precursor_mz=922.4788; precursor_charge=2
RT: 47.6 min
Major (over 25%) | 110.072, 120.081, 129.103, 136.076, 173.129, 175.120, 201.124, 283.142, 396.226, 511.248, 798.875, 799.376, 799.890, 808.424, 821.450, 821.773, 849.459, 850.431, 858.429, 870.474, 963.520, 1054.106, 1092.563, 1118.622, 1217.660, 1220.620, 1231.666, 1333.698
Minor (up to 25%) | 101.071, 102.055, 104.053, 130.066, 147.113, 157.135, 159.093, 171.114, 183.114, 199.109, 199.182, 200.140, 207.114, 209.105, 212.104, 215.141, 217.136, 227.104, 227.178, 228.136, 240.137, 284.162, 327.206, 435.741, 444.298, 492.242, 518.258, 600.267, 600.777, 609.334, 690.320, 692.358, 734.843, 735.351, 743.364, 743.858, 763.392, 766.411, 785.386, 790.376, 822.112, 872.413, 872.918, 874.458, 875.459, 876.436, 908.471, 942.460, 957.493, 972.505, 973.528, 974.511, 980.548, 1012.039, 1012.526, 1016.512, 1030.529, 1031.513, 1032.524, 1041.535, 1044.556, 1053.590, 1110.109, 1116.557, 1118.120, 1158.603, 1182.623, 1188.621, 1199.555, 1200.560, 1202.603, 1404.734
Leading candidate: DLPNAIQELSASLTSER
Match confidence: 99%
Formula: C77H130N22O30
Calculated mass: 1842.9323 Da
Precursor error: +5.8 ppm
Share of listed intensity explained: 26%
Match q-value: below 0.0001
Protein's organism: Nitratidesulfovibrio vulgaris
Stretches of unproven order: D1-L2, P3-N4, S12-L13, T14-E16
Peaks accounted for:
y1 +R: 175.120
y4 +TSE: 492.242
y6 +SL: 692.358
y7 +A: 763.392
y8 +S: 850.431
y9 +L: 963.520
y10 +E: 1092.563
y11 +Q: 1220.620
y12 +I: 1333.698
y13 +A: 1404.734
y15(2+) +PN: 808.424
b5: 511.248
y11-H2O: 1202.603
a2: 201.124
internal PNA: 283.142
internal LPNA: 396.226
Q immonium: 101.071
E immonium: 102.055

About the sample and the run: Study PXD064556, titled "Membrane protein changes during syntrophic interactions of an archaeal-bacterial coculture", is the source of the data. Species in the dataset: Nitratidesulfovibrio vulgaris str. Hildenborough and Methanococcus maripaludis S2. Sample conditions: material: whole cells; medium: CCMA medium, anaerobic, 37 °C; time: stationary phase. Proteins were subjected to digestion with trypsin. Instrument used: Orbitrap Exploris 480. Fragmentation used: HCD.